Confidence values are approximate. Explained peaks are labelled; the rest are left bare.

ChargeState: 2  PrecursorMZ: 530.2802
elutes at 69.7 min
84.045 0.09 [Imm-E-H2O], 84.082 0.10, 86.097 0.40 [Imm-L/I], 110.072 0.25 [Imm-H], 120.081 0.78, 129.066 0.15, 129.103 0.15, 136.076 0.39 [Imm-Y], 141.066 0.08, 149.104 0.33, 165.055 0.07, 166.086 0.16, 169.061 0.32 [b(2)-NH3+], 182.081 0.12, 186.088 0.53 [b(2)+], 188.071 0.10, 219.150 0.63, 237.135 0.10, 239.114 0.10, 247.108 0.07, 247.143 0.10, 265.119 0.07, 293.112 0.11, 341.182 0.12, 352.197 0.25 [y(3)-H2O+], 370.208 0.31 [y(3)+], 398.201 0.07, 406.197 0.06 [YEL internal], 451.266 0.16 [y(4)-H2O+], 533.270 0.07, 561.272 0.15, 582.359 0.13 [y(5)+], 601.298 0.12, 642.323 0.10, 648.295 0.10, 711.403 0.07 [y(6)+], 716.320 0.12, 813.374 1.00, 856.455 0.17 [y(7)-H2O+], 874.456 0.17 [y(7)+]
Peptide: GQYELVHTL
Confidence in the match: firm, 99%
Alternative assignments: n/a
PTMs: none
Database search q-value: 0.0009
Organism: Homo sapiens

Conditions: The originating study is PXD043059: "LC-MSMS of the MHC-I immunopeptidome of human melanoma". Species: Homo sapiens. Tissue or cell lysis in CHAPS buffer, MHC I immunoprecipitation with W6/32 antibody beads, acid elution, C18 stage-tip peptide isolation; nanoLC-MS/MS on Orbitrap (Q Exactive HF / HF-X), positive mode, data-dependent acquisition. No protease step here; the peptides were measured undigested.